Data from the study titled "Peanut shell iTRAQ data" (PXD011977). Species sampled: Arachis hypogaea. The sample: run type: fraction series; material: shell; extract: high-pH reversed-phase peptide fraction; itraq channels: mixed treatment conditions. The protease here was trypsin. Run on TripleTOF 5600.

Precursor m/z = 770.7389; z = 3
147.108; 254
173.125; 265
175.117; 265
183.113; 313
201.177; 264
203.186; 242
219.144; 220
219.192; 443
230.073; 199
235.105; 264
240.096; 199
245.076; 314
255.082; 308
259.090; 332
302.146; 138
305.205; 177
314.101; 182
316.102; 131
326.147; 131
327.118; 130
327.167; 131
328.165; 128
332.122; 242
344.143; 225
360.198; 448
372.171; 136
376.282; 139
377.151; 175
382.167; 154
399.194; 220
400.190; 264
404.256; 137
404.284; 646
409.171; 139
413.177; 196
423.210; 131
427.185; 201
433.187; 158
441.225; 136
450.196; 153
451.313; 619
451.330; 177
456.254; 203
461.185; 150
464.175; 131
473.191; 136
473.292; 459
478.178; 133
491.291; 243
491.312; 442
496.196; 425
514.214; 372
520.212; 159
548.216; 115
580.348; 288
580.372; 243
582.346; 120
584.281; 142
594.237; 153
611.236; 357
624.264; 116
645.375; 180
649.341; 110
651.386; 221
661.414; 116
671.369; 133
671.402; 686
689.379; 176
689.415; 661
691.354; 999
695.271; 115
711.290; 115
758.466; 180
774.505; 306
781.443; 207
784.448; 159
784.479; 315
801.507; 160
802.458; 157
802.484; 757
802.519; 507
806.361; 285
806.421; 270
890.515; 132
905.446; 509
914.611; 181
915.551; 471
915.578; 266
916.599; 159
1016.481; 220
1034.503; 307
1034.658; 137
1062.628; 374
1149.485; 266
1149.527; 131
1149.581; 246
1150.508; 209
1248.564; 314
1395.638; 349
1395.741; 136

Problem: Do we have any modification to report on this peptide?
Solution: Yes, the peptide carries an iTRAQ 8-plex tag on the N-terminus.

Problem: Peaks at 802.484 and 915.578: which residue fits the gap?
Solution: Observed 113.094, residue mass 113.084, matched to leucine or isoleucine (L/I).

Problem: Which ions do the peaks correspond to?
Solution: y1 +R = 175.12, y3 +GQ = 360.20, y4 +L = 473.29, y6 +SM = 691.35, y8 +VD = 905.45, y9 +E = 1034.50, y10 +D = 1149.53, y11 +V = 1248.56, y12 +F = 1395.64, b1 +(itraq8)-V = 404.28, b2 +S = 491.31, b4 +PT = 689.42, b5 +I = 802.48, b6 +I = 915.58, y4-NH3 = 456.25, y9-H2O = 1016.48, b4-H2O = 671.40, b5-H2O = 784.48, a1 = 376.28, a4 = 661.41, a5 = 774.51, int. VDE = 344.14

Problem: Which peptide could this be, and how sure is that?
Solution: (itraq8)-VSPTIIFVDEVDSMLGQR
How sure: high, 99%

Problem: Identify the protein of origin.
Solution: AAA+ ATPase domain-containing protein (Ahy_A05g024677, A0A445D6C5), residues 645 to 662 (shared; other genes: 2).

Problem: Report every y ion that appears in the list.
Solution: y1, y3, y4, y6, y8, y9, y10, y11 and y12.